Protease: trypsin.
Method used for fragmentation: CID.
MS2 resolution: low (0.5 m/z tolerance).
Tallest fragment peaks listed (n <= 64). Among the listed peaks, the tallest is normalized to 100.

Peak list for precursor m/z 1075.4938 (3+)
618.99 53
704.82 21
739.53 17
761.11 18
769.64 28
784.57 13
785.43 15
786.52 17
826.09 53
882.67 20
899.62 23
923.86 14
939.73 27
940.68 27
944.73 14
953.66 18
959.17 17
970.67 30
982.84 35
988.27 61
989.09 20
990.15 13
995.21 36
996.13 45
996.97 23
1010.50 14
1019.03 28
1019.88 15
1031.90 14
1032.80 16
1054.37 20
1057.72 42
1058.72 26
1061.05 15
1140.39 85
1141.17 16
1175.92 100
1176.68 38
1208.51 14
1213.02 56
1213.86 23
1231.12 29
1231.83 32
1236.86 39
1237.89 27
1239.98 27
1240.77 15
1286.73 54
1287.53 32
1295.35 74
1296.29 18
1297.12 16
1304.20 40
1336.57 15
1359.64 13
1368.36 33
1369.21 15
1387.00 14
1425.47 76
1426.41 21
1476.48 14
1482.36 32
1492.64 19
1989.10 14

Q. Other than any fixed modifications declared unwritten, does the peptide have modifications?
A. Modifications to report: none.

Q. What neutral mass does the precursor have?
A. The value is 3223.460 Da, the product of (m/z − 1.00728) and 3.

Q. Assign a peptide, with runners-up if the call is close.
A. MMLNEQQADGDIDILEGDPAESIIEHANR
Match confidence: very strong, 99%

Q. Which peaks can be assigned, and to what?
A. 739.53 y6, 1236.86 y11, 704.82 y13++, 769.64 y14++, 826.09 y15++, 882.67 y16++, 1054.37 y19++, 1140.39 y21++, 1175.92 y22++, 1239.98 y23++, 1368.36 y25++, 1425.47 y26++, 988.27 y27+++, 1031.90 y28+++, 995.21 b18++, 618.99 y11++ or b5, 939.73 y8 or y17++, 1237.89 y11 M+1